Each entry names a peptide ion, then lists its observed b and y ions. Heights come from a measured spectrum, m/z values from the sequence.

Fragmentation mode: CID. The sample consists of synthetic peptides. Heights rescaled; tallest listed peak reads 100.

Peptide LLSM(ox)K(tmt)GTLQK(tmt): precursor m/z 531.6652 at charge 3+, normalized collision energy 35
227.175 3 b2
252.671 2 y2 2+
309.213 3 y3 2+
314.207 2 b3
359.737 1 y4 2+
376.276 36 y1
388.247 2 y5 2+
409.754 11 b5 2+
438.265 5 b6 2+
461.243 4 b4
488.789 22 b7 2+
504.334 100 y2
545.331 19 b8 2+
566.876 15 y6 2+
609.360 14 b9 2+
617.418 35 y3
640.394 8 y7 2+
683.910 35 y8 2+
718.466 12 y4
740.452 1 y9 2+
775.488 10 y5
818.501 1 b5
976.570 1 b7

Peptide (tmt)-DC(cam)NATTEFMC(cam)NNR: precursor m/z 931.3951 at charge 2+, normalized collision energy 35
289.162 5 y2
345.197 53 b1
403.205 7 y3
421.176 4 y6 2+
505.228 33 b2
536.221 4 y8 2+
563.235 23 y4
586.745 9 y9 2+
619.271 40 b3
679.285 11 y11 2+
690.308 44 b4
694.276 30 y5
759.300 12 y12 2+
791.356 35 b5
841.344 100 y6
892.403 44 b6
970.387 23 y7
1021.446 93 b7
1071.435 47 y8
1168.514 49 b8
1172.482 44 y9
1243.519 39 y10
1299.555 40 b9
1357.562 14 y11
1459.585 12 b10
1517.593 49 y12
1573.628 12 b11
1687.671 23 b12

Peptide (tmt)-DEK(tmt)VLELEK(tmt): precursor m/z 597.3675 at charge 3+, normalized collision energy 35
188.642 2 y1 2+
345.197 36 b1
376.276 49 y1
416.252 40 b3 2+
465.787 75 b4 2+
474.240 23 b2
505.318 45 y2
522.329 89 b5 2+
586.850 96 b6 2+
618.402 87 y3
643.392 60 b7 2+
658.931 34 y7 2+
707.913 79 b8 2+
723.453 100 y8 2+
747.445 60 y4
831.498 9 b3
860.529 45 y5
930.566 4 b4
959.597 13 y6
1043.650 4 b5
1172.693 8 b6
1285.777 2 b7
1414.819 2 b8

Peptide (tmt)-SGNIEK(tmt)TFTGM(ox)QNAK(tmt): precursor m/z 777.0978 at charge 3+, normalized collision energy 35
376.276 25 y1
668.387 25 b8 2+
718.911 25 b9 2+
730.393 25 b5
747.422 25 b10 2+
1087.651 100 b6